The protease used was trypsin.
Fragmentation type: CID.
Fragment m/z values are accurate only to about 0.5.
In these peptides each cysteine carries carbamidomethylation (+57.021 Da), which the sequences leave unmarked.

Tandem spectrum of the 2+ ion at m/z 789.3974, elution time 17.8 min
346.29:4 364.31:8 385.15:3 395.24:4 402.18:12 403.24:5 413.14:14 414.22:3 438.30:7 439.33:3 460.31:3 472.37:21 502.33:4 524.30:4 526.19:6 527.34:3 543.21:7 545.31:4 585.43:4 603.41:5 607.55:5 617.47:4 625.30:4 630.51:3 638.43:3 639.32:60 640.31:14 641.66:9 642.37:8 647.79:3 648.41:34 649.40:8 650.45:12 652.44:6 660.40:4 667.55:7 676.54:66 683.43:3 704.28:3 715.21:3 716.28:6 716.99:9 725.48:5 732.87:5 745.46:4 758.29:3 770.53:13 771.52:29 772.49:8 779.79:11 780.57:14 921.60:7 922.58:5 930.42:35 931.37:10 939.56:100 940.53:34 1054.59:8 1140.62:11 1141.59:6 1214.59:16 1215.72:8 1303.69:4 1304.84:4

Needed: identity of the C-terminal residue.
Lysine, written K.

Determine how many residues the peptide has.
13 residues.

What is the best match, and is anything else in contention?
* LLHCDPGHPIYQK, 99%

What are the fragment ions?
[(438.30, "y3"), (648.41, "y5"), (939.56, "y8"), (1054.59, "y9"), (1214.59, "y10"), (676.54, "y11++"), (732.87, "y12++"), (364.31, "b3"), (524.30, "b4"), (639.32, "b5"), (930.42, "b8"), (1140.62, "b10"), (1303.69, "b11"), (346.29, "b3-H2O"), (780.57, "p-H2O++"), (439.33, "y3 isotope"), (640.31, "b5 isotope"), (649.40, "y5 isotope"), (931.37, "b8 isotope"), (940.53, "y8 isotope"), (1141.59, "b10 isotope"), (1215.72, "y10 isotope"), (1304.84, "b11 isotope")]

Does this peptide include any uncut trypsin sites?
None were missed.

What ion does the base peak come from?
The ion y8 accounts for m/z 939.56: the last 8 residues (PGHPIYQK), charge 1+.

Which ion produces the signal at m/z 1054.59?
m/z 1054.59, ion y9, the last 9 residues (DPGHPIYQK), charge 1+.

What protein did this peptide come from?
Aminopyrimidine aminohydrolase (tenA, P25052), residues 146 to 158.